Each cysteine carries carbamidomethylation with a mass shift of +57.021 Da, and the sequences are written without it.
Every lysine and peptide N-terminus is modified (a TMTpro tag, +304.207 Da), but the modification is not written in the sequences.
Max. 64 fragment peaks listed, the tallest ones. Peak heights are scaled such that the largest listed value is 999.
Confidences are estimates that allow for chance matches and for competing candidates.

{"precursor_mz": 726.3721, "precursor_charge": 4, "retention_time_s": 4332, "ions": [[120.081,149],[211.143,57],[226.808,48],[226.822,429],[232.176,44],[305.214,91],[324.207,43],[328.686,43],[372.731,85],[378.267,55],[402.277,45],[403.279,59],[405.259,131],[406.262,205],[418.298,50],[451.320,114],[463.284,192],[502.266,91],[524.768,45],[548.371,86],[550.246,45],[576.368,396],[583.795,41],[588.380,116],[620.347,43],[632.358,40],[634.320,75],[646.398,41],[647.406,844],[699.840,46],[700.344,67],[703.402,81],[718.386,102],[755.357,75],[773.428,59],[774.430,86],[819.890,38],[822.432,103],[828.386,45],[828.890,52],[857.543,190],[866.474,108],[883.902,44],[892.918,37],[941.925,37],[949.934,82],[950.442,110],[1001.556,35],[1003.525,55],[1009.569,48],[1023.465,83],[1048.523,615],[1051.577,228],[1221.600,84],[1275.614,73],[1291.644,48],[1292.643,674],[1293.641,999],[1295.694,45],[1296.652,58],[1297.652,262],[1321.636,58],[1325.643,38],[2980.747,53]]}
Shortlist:
* TGIAPLFNEEQMTYHYDKH - 99%
PTMs: only the fixed ones
Formula: C119[13C]14H198N28[15N]4O38S
Monoisotopic mass: 2901.4617 Da
Share of listed intensity explained: 41%
Backbone bonds with an ion: 15 of 18
Species: Bdellovibrio bacteriovorus
Neutral mass: 2901.459 Da
Cleavage: one end was not made by the enzyme
Fragment assignments:
120.08 immonium F
305.21 tag ion
378.27 a1
406.26 b1
463.28 b2
502.27 y5++
548.37 a3
576.37 b3
583.80 y6++
588.38 y2
634.32 y7++
647.41 b4
699.84 y8++
700.34 y8++ isotope
703.40 y3
755.36 y9-NH3++
819.89 y10-NH3++
828.39 y10++
828.89 y10++ isotope
857.54 b6
866.47 y4
883.90 y11-H2O++
892.92 y11++
949.93 y12++
950.44 y12++ isotope
1003.53 y5
1023.47 y13++

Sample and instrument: Proteolysis: trypsin. Acquisition was done on Orbitrap Fusion Lumos.